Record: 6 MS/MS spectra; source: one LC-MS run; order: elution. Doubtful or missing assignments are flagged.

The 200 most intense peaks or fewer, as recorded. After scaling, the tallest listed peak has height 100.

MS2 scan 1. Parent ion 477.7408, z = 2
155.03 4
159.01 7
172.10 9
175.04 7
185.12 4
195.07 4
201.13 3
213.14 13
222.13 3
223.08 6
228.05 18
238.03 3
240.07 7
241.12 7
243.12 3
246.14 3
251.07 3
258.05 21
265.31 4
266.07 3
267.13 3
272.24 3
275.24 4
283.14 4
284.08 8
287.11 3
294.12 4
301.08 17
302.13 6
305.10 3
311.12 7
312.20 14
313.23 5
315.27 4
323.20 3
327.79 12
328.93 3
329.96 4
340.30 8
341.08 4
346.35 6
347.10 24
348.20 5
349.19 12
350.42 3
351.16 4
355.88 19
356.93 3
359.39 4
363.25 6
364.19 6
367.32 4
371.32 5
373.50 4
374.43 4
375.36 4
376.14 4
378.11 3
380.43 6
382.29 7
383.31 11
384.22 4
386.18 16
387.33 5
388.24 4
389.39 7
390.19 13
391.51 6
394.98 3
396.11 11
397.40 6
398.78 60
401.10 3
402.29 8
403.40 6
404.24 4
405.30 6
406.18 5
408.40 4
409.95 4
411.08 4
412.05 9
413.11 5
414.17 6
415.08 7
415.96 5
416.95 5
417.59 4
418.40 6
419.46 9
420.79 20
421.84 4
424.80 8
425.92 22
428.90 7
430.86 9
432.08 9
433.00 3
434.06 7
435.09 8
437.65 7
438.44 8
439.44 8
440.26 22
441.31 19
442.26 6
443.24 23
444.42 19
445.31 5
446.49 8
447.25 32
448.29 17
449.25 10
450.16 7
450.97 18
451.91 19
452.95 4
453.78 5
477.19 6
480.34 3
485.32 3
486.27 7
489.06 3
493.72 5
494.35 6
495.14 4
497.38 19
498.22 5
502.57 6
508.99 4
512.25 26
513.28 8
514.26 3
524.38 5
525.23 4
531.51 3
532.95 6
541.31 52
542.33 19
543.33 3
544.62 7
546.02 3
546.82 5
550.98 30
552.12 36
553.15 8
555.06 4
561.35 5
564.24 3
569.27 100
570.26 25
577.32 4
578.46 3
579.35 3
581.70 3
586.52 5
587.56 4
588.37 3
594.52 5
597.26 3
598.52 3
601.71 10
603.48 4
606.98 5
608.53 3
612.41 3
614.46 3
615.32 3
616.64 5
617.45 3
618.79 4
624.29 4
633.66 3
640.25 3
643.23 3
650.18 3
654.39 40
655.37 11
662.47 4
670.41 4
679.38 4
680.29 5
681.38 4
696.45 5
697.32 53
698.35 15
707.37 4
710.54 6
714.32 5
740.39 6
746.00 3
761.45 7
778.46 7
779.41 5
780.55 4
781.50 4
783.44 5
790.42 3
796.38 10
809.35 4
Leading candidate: NGEITQHR
Assignment confidence: 0.99
Precursor error: -0.9 ppm
Ion assignments: 312.20 (y2); 440.26 (y3); 541.31 (y4); 654.39 (y5); 327.79 (y5^2); 420.79 (y7^2); 172.10 (b2); 301.08 (b3); 414.17 (b4); 284.08 (b3-NH3); 396.11 (b4-H2O); 542.33 (y4 iso1); 655.37 (y5 iso1)

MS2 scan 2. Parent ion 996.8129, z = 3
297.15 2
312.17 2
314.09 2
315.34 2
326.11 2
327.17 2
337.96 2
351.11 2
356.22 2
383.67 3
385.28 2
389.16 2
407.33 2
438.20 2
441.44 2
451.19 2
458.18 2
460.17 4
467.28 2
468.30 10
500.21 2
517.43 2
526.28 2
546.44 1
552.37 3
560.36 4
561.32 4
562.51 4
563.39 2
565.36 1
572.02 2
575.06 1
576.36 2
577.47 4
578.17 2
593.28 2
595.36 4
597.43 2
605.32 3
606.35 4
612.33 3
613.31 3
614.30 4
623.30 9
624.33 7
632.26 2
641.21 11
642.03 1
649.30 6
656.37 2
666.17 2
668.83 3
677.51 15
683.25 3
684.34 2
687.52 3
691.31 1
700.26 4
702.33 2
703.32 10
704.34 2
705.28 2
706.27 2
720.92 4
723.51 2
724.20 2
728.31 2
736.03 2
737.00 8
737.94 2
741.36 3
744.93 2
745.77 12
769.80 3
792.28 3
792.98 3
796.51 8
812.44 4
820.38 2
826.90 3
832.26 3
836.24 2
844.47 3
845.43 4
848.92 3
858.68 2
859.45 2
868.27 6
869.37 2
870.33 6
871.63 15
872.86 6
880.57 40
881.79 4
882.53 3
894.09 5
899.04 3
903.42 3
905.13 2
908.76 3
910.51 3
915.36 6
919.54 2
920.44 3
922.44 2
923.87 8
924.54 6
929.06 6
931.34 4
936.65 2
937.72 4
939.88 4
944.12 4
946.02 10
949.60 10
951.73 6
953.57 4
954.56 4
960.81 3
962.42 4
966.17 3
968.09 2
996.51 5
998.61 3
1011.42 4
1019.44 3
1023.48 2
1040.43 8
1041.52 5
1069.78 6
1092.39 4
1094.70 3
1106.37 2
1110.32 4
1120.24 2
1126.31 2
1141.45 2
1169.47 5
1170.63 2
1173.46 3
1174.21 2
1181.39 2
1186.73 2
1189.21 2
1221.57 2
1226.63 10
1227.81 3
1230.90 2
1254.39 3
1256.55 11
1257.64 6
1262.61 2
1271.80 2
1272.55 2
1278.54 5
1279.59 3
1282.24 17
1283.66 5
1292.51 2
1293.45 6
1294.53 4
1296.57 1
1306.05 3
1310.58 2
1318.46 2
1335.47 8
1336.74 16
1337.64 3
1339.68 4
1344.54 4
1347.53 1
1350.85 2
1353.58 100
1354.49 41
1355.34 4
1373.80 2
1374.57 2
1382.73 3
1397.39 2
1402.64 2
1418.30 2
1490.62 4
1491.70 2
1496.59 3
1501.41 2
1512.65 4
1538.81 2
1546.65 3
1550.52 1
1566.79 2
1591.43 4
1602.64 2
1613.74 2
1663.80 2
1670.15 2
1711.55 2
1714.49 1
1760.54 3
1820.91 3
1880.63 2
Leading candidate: unassigned

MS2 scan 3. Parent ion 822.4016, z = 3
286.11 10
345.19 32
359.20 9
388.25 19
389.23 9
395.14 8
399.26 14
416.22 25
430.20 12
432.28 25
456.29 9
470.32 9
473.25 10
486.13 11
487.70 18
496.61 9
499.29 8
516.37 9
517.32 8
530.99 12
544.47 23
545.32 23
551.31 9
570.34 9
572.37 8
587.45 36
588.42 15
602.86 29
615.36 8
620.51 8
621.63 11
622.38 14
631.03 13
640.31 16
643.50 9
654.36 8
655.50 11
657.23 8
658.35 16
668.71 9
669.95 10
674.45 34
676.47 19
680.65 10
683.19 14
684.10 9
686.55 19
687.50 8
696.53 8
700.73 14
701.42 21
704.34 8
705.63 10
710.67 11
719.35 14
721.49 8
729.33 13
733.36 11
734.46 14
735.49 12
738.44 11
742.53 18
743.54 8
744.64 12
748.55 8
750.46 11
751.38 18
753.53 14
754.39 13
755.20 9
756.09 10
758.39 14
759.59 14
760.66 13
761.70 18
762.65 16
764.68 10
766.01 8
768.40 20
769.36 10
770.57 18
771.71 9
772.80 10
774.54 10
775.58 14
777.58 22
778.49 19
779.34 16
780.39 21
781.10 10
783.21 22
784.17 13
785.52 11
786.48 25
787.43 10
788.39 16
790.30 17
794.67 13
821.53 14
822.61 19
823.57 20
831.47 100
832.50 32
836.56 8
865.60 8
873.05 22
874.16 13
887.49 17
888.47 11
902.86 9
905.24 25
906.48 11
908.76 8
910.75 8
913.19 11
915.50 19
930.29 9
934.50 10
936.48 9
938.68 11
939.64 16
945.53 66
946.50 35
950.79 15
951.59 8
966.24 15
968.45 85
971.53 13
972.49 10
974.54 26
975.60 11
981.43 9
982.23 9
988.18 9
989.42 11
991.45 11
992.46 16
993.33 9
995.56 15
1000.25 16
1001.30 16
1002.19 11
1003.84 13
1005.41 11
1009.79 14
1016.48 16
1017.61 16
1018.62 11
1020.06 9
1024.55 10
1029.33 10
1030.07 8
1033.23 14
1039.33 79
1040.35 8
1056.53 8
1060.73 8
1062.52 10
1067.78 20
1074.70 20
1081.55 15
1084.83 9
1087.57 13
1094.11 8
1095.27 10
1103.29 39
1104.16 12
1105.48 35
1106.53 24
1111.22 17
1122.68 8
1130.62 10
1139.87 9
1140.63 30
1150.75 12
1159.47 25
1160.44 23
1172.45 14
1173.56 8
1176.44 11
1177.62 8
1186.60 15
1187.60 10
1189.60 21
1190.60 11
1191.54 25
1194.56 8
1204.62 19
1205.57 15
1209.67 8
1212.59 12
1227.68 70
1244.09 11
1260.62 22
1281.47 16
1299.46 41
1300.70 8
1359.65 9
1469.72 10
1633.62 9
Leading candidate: VSN[+0.9840]GAGTMSVSLVADENPFAQGALK at M+1
Assignment confidence: 0.85
Ion assignments: 388.25 (y4); 516.37 (y5); 587.45 (y6); 734.46 (y7); 831.47 (y8); 945.53 (y9); 1189.60 (y11); 1260.62 (y12); 631.03 (y12^2); 1359.65 (y13); 780.39 (y15^2); 359.20 (b4); 430.20 (b5); 719.35 (b8); 992.46 (b11); 1105.48 (b12); 1204.62 (b13); 602.86 (b13^2); 1039.33 (b21^2); 1103.29 (b23^2); 499.29 (y5-NH3); 1056.53 (y10-H2O); 1094.11 (b23-H2O^2); 570.34 (y6-NH3 or b7-H2O); 588.42 (y6 iso1); 832.50 (y8 iso1); 946.50 (y9 iso1); 993.33 (b11 iso1); 1106.53 (b12 iso1); 1190.60 (y11 iso1); 1205.57 (b13 iso1)

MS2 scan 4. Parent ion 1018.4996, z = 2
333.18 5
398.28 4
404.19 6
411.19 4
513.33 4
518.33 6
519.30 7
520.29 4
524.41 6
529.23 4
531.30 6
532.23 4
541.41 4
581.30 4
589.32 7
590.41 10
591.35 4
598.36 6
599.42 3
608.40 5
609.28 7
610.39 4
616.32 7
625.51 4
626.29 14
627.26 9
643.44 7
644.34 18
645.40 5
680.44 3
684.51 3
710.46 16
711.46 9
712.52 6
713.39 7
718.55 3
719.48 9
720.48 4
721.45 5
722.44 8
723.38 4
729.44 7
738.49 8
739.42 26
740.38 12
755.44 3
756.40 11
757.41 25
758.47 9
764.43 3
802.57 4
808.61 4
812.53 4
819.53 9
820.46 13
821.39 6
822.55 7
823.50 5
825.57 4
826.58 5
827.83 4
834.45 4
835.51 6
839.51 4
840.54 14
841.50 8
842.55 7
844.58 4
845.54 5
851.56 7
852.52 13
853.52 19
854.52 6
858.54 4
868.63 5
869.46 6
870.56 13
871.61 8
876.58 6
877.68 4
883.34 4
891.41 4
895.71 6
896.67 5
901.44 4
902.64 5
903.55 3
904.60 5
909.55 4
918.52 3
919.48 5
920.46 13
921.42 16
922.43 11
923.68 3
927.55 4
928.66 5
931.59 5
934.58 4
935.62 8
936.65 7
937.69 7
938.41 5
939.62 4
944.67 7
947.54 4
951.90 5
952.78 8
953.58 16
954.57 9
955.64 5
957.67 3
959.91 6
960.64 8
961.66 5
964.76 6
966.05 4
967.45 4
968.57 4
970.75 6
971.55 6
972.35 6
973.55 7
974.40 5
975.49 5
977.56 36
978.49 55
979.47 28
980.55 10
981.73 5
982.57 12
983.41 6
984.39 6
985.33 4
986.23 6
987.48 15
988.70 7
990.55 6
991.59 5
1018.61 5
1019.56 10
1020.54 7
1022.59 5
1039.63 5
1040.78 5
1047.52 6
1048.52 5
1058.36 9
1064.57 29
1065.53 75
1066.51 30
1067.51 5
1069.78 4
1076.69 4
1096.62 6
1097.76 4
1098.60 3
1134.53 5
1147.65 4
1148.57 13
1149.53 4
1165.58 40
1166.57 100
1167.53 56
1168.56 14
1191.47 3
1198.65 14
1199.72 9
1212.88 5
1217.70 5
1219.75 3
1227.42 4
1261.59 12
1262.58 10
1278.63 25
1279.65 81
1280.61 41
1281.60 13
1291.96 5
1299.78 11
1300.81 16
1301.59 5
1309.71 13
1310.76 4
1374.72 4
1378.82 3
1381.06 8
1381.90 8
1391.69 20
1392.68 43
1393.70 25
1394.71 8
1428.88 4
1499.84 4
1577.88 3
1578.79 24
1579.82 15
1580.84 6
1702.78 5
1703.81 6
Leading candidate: INTQ[+0.9840]WLLTSGTTEAN[+0.9840]AWK
Assignment confidence: 0.45
Not ruled out: IN[+0.9840]TQWLLTSGTTEAN[+0.9840]AWK (prob. 0.45)
These differ only in where the modification sits.
Ion assignments (first sequence): 333.18 (y2); 404.19 (y3); 519.30 (y4); 590.41 (y5); 719.48 (y6); 820.46 (y7); 921.42 (y8); 978.49 (y9); 1065.53 (y10); 1166.57 (y11); 1279.65 (y12); 1392.68 (y13); 1578.79 (y14); 644.34 (b5); 757.41 (b6); 870.56 (b7); 1047.52 (y10-H2O); 1148.57 (y11-H2O); 1261.59 (y12-H2O); 1374.72 (y13-H2O); 626.29 (b5-H2O); 739.42 (b6-H2O); 852.52 (b7-H2O); 853.52 (b7-NH3); 953.58 (b8-H2O); 1198.65 (b11-H2O); 1299.78 (b12-H2O); 1499.84 (b14-H2O); 616.32 (a5); 729.44 (a6); 591.35 (y5 iso1); 645.40 (b5 iso1); 720.48 (y6 iso1); 758.47 (b6 iso1); 821.39 (y7 iso1); 871.61 (b7 iso1); 922.43 (y8 iso1); 979.47 (y9 iso1); 1066.51 (y10 iso1); 1167.53 (y11 iso1); 1199.72 (b11-H2O iso1); 1280.61 (y12 iso1); 1393.70 (y13 iso1); 1579.82 (y14 iso1)

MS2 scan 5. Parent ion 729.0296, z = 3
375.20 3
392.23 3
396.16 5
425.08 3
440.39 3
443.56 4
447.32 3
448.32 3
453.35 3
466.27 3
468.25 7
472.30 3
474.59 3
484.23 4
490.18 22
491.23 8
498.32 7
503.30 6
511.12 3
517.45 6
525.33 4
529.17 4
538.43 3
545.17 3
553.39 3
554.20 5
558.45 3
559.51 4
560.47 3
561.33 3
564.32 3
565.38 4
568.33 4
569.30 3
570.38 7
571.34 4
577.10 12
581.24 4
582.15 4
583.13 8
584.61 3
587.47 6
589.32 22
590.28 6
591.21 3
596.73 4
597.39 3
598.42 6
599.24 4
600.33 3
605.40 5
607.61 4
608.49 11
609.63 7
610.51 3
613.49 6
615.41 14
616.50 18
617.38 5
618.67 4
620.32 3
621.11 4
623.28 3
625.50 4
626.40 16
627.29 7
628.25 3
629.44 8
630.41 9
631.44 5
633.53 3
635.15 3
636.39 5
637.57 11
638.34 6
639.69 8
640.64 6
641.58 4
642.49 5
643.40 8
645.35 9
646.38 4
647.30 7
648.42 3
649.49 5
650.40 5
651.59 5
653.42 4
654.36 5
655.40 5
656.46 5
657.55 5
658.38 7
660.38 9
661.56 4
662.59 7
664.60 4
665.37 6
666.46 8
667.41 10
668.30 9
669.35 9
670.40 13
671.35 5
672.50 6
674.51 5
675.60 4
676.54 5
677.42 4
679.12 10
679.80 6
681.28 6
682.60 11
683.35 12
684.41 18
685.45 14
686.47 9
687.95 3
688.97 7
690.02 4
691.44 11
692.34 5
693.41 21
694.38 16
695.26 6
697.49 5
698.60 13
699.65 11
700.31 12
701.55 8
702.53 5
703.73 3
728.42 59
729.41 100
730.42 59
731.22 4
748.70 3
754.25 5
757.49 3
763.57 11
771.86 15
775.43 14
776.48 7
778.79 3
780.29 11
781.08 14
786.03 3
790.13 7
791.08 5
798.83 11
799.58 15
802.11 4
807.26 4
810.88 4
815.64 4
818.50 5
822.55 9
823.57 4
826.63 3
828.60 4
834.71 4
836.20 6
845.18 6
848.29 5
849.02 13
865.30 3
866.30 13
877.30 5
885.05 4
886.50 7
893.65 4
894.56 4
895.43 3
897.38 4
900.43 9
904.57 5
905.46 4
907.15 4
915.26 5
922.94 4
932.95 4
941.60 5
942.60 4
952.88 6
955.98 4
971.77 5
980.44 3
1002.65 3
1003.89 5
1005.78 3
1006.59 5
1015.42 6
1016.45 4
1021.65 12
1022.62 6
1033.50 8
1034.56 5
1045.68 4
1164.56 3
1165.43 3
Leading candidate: ILLQGTPVAQMT[+27.9949]EDAVDAER
Assignment confidence: 0.90
Precursor error: -2.9 ppm
Ion assignments: 375.20 (y3); 490.18 (y4); 589.32 (y5); 660.38 (y6); 775.43 (y7); 1033.50 (y9); 1164.56 (y10); 682.60 (y12^2); 780.29 (y14^2); 468.25 (b4); 525.33 (b5); 626.40 (b6); 822.55 (b8); 893.65 (b9); 1021.65 (b10); 577.10 (b11^2); 763.57 (b14^2); 798.83 (b15^2); 941.60 (b18^2); 491.23 (y4 iso1); 590.28 (y5 iso1); 627.29 (b6 iso1); 661.56 (y6 iso1); 776.48 (y7 iso1); 823.57 (b8 iso1); 1022.62 (b10 iso1); 1034.56 (y9 iso1)

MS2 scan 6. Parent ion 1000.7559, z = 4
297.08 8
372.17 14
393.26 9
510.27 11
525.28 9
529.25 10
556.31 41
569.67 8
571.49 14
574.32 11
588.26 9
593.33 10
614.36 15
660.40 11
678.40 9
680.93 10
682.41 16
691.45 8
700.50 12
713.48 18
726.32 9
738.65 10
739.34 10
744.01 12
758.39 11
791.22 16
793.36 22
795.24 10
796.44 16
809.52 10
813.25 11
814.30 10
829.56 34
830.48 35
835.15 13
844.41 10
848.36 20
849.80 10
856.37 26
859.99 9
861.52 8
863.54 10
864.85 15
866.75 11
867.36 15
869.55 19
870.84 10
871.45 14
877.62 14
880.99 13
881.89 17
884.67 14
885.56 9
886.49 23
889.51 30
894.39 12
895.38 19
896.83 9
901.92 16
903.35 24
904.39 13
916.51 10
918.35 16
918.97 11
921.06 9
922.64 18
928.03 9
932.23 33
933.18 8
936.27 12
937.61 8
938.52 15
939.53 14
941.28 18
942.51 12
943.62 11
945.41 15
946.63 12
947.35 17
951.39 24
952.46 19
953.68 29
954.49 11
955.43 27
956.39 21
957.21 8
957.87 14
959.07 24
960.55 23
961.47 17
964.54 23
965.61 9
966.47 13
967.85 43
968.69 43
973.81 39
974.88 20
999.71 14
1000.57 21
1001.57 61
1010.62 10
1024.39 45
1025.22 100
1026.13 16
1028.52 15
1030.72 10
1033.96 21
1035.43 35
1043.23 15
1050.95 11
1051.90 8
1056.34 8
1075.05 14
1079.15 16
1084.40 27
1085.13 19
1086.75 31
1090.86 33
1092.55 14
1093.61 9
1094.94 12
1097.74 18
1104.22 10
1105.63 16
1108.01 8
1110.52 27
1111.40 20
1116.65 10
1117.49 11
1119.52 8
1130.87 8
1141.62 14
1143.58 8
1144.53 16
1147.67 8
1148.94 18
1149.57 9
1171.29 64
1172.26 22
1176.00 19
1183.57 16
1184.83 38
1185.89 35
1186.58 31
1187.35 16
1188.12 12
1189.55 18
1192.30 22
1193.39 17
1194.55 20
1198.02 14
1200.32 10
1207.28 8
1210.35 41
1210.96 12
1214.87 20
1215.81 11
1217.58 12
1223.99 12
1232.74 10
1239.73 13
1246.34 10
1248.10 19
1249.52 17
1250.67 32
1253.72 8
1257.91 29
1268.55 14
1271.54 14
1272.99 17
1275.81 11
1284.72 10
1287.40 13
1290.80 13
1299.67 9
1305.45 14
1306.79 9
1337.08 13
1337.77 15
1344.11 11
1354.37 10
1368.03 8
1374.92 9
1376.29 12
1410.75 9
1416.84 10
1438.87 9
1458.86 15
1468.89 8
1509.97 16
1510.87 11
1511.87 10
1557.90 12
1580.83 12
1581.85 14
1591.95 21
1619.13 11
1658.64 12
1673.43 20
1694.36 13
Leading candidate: NDFFLHYIFM[+15.9949]ENAFELPTGAGLQLQISSSGVIAPGAK at M+1
Assignment confidence: 0.85
Ion assignments: 372.17 (y4); 556.31 (y6); 886.49 (y10); 973.81 (y11); 1086.75 (y12); 1214.87 (y13); 877.62 (y19^2); 1097.74 (y23^2); 1171.29 (y24^2); 937.61 (b7); 1272.99 (b22^2); 967.85 (b15^2 or y21-H2O^2); 1024.39 (b16^2 or y22-H2O^2); 974.88 (y11 iso1); 1215.81 (y13 iso1)

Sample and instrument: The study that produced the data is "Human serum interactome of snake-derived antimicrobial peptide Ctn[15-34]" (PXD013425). Sample: Homo sapiens. Sample details: material: serum; extract: affinity purification. The proteins had been digested by trypsin. Measured on LTQ Orbitrap Velos (CID). Fragment masses are of low resolution, good to about 0.5 m/z.